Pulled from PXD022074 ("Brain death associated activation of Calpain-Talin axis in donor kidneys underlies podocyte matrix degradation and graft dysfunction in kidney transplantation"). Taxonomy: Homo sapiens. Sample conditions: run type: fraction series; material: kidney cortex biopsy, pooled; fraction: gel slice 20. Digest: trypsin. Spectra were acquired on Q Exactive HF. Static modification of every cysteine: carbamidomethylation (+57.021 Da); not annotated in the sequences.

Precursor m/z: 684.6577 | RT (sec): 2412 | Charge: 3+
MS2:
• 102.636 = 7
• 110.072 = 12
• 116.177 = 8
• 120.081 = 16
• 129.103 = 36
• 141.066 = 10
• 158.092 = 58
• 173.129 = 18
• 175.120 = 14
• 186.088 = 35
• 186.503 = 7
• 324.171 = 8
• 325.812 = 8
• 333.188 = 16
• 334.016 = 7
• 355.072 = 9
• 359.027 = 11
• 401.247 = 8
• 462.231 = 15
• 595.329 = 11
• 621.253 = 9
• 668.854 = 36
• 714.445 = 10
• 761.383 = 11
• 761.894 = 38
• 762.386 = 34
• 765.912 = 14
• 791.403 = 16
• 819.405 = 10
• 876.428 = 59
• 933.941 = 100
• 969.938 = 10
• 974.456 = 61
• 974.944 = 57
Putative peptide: NADNDWFRLESNKEGTR - 99%
PTMs: none
Share of listed intensity explained: 53%
Bonds covered: 9 of 16
Protein match: Ubiquitin-fold modifier-conjugating enzyme 1 (UFC1, Q9Y3C8)
Order taken from the database: N1-A2, F7-E10, S11-K13, G15-T16
Assignments: y1 at 175.120, y3 at 333.188, y4 at 462.231, y7 at 791.403, y11^2 at 668.854, y12^2 at 761.894, y13^2 at 819.405, y14^2 at 876.428, y15^2 at 933.941, b2 at 186.088, a2 at 158.092, imm(F) at 120.081